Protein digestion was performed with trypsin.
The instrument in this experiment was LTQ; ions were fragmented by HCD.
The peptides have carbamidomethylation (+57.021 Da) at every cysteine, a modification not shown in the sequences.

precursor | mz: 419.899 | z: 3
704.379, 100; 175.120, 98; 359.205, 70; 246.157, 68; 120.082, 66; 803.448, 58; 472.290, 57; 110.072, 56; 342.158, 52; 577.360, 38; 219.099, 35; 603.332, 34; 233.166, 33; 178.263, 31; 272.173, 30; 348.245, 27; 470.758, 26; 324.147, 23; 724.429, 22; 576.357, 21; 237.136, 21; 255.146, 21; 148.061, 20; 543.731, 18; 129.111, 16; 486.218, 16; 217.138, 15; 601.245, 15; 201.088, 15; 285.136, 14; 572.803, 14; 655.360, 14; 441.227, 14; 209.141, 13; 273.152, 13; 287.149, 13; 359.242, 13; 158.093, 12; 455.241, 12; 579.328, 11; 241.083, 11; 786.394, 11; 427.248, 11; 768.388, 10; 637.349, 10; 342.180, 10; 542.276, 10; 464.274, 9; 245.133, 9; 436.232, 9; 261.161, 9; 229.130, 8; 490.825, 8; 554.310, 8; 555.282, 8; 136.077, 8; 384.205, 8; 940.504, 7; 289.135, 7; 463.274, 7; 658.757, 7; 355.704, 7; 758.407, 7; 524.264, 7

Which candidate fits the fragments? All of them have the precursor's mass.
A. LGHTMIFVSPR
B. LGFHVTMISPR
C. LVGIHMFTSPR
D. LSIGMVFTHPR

The answer is LGFHVTMISPR, option B.

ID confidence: near certain, 99%
Peak annotations: 110.072 is imm. H, 120.082 is imm. F, 158.093 is y1-NH3, 175.120 is y1, 209.141 is int. HV-CO, 217.138 is int. MI-CO, 237.136 is int. HV, 245.133 is int. MI, 255.146 is y2-NH3, 272.173 is y2, 285.136 is int. FH, 342.158 is int. GFH, 342.180 is y3-NH3, 359.205 is y3, 384.205 is int. FHV, 427.248 is a4, 441.227 is int. GFHV, 455.241 is b4, 470.758 is y8(2+), 472.290 is y4, 554.310 is b5, 572.803 is y10(2+), 603.332 is y5, 637.349 is b6-H2O, 655.360 is b6, 704.379 is y6, 758.407 is a7, 768.388 is b7-H2O, 786.394 is b7, 803.448 is y7, 940.504 is y8